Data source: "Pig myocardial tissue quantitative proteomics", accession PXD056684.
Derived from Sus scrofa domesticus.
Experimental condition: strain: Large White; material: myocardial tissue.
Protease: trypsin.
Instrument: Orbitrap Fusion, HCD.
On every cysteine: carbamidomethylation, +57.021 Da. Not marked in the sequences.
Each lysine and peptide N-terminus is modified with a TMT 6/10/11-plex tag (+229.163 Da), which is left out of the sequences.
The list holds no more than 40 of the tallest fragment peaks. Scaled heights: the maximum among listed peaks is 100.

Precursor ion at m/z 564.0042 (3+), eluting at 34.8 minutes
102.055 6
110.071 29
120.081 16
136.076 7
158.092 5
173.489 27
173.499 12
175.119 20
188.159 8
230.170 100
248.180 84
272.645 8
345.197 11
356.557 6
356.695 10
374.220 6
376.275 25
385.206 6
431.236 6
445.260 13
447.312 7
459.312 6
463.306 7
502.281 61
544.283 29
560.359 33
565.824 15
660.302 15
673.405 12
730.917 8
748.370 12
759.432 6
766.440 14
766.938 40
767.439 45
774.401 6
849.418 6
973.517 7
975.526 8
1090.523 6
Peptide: DGEEIKPSK [high]
Elemental formula: C66[13C]12H131N14[15N]3O23
Monoisotopic mass: 1688.9917 Da
Intensity explained: 32%
Neutral mass: 1688.991 Da
Fragment matches: immonium E = 102.055, intact tag = 230.170, b1 = 345.197, a2 = 374.220, y1 = 376.275, y4++ = 459.312, y2 = 463.306, y3 = 560.359, b6++ = 565.824, b4 = 660.302, y8++ = 673.405